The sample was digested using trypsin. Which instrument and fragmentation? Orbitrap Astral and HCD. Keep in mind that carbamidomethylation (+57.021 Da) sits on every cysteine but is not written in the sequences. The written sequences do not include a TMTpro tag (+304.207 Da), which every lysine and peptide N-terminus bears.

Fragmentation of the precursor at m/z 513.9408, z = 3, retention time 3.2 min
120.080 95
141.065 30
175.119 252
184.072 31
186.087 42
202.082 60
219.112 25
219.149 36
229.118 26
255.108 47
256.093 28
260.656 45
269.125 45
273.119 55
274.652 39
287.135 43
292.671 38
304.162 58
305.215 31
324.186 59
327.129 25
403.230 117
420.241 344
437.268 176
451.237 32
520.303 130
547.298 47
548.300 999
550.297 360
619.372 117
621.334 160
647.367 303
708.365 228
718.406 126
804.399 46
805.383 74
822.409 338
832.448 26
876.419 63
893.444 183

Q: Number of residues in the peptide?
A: It contains 11 residues.

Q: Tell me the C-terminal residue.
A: Arginine, i.e. R.

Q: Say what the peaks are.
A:
m/z 175.119: y_1
m/z 304.162: y_2
m/z 403.230: y_3
m/z 550.297: y_4
m/z 621.334: y_5
m/z 708.365: y_6
m/z 822.409: y_7
m/z 893.444: y_8
m/z 420.241: b_1
m/z 548.300: b_2
m/z 647.367: b_3
m/z 718.406: b_4
m/z 832.448: b_5
m/z 287.135: y_2-NH3
m/z 804.399: y_7-H2O
m/z 805.383: y_7-NH3
m/z 876.419: y_8-NH3
m/z 520.303: a_2
m/z 619.372: a_3
m/z 184.072: int(NS-H2O)
m/z 186.087: int(AN)
m/z 202.082: int(NS)
m/z 219.112: int(AF)
m/z 229.118: int(VE)
m/z 255.108: int(ANS-H2O)
m/z 273.119: int(ANS)
m/z 120.080: imm. F
m/z 305.215: cleaved tag

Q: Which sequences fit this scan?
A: DQVANSAFVER [0.99]

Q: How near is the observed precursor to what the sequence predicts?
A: Referenced to the computed m/z of 513.9411, the error is -0.5 ppm.

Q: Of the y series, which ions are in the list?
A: y1, y2, y3, y4, y5, y6, y7 and y8.

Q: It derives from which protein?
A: Heat shock protein HSP 90-alpha (HSP90AA1, P07900), residues 500 to 510.

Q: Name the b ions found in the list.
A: b1, b2, b3, b4 and b5.